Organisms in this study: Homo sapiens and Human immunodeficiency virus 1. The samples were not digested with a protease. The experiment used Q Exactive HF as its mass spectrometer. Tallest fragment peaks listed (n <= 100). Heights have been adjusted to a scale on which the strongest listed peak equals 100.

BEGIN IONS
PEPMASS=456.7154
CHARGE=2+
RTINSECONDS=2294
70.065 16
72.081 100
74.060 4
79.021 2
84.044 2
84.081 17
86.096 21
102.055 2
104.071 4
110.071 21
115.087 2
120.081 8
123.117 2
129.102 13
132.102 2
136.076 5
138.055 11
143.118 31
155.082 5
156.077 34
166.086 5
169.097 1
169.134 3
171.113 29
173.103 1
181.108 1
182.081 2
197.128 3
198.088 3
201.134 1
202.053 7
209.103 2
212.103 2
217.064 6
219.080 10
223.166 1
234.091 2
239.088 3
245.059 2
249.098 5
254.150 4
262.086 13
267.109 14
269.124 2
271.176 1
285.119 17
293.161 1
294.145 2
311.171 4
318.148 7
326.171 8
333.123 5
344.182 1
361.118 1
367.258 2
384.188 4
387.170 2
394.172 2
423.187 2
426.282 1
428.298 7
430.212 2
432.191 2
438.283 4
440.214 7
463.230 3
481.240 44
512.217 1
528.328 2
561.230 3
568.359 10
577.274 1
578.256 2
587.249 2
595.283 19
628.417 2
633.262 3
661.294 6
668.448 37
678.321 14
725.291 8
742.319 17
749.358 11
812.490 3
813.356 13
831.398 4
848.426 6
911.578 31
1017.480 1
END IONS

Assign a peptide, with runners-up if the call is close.
VAM[+15.9949]NPVEH (confidence 0.99)

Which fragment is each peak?
- y1, 156.08
- y2, 285.12
- y3, 384.19
- y4, 481.24
- y5, 595.28
- y6, 742.32
- y7, 813.36
- b2, 171.11
- b3, 318.15
- b4, 432.19
- y2-H2O, 267.11
- y4-H2O, 463.23
- y5-H2O, 577.27
- y5-NH3, 578.26
- y6-CH4SO, 678.32
- y6-NH3, 725.29
- y7-CH4SO, 749.36
- b3-CH4SO, 254.15
- b5-NH3, 512.22
- a2, 143.12
- PV-CO internal, 169.13
- PV internal, 197.13
- NP internal, 212.10
- AM[+15.9949] internal, 219.08
- M[+15.9949]N-CO internal, 234.09
- M[+15.9949]N internal, 262.09
- NPV internal, 311.17
- PVE internal, 326.17
- AM[+15.9949]N internal, 333.12
- NPVE internal, 440.21
- imm P, 70.07
- imm V, 72.08
- imm E-H2O, 84.04
- imm E, 102.06
- imm H, 110.07

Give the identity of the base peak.
m/z 72.081 corresponds to imm V, i.e. the immonium ion of valine.

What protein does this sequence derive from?
Large ribosomal subunit protein uL2 (RPL8, P62917, Homo sapiens), residues 202 to 209.